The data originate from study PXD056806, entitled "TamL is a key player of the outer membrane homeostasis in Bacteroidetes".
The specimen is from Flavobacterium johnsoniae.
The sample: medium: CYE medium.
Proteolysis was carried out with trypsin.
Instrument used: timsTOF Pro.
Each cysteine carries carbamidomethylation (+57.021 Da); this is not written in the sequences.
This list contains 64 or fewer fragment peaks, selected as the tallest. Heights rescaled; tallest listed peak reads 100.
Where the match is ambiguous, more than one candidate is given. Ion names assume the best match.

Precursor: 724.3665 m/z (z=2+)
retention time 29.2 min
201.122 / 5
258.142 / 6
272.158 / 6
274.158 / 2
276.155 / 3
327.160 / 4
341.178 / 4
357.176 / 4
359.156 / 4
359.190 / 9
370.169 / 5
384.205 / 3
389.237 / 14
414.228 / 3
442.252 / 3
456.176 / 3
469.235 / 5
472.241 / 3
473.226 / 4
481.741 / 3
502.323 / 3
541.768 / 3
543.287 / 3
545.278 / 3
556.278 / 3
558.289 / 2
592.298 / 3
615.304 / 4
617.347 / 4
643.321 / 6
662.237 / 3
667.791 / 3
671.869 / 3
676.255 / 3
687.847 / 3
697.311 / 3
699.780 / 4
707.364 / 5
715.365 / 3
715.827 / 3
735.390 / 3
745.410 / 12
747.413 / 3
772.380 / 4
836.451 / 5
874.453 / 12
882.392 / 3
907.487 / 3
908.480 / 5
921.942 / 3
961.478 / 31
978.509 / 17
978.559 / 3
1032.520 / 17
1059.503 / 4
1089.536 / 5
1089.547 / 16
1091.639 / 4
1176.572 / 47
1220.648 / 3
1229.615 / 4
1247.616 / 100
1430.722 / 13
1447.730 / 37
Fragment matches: [(1247.616, "y12"), (1176.572, "y11"), (1447.730, "parent"), (961.478, "y8"), (1032.520, "y9"), (1089.547, "y10"), (389.237, "y3"), (874.453, "y7"), (745.410, "y6"), (359.190, "b4"), (272.158, "b3"), (258.142, "y2-H2O"), (201.122, "b2"), (469.235, "b6-H2O"), (357.176, "int(QDI)"), (617.347, "y5"), (1059.503, "b11"), (615.304, "y12-H2O^2"), (1229.615, "y12-H2O"), (341.178, "b4-H2O"), (472.241, "y8-H2O^2"), (276.155, "y2"), (715.365, "parent-H2O^2"), (545.278, "y10^2"), (556.278, "b7-H2O"), (502.323, "y4")]
Peptide matches:
1) TVASGASEQDIIEK, probability 99%
Elemental formula: C60H102N16O25 | Bonds covered: 11 of 13 | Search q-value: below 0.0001 | From protein: Bifunctional purine biosynthesis protein PurH (purH, A0A1M5GMY3) | Position in protein: 122-135 | Species: Flavobacterium johnsoniae | Neutral mass: 1446.718 Da | Residues the ladder does not order: T1-V2, E13-K14